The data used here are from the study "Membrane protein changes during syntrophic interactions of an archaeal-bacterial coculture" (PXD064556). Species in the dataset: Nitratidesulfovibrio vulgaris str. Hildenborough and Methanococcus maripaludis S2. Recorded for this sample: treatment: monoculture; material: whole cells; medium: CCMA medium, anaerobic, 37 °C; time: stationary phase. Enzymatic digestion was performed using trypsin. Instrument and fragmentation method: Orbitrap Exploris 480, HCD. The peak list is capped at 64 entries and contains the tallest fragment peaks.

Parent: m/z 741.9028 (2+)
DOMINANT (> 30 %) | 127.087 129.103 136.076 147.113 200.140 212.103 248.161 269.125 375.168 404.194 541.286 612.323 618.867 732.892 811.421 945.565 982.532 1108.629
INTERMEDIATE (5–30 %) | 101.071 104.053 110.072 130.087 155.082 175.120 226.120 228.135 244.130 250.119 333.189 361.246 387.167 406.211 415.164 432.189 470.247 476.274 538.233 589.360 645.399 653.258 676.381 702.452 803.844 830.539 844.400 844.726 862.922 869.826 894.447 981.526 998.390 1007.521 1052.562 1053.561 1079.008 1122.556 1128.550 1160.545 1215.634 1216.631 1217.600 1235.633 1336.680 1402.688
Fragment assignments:
mz,ion
104.053,M immonium
129.103,y1-H2O
130.087,y1-NH3
136.076,Y immonium
147.113,y1
248.161,y2
361.246,y3
375.168,b3
476.274,y4
538.233,b4
589.360,y5
618.867,y10++
653.258,b5
676.381,y11++
702.452,y6
732.892,precursor-H2O++
830.539,y7
894.447,b7
945.565,y8
1007.521,b8
1108.629,y9
1122.556,b9
1235.633,b10
1336.680,b11
Candidate sequences: {"MDKYDKIIDLTK": 0.99}
Mods: none | Bond coverage: 11 of 11 | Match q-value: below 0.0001 | Source protein: Glycine--tRNA ligase (glyS, Q6M0Q7) | Residues whose order the peaks leave open: none
Probable co-eluting peptide: GPNYPNYAM[Oxidation]NVGHQGEYAGIAQAAHSAR, charge 4, m/z 740.84; its peaks: b2 155.082, y1 175.120, b3 269.125, y3 333.189, b4 432.189, y4 470.247, y5 541.286, y6 612.323, y8 811.421, y10 981.526, y11 1052.562, y12 1215.634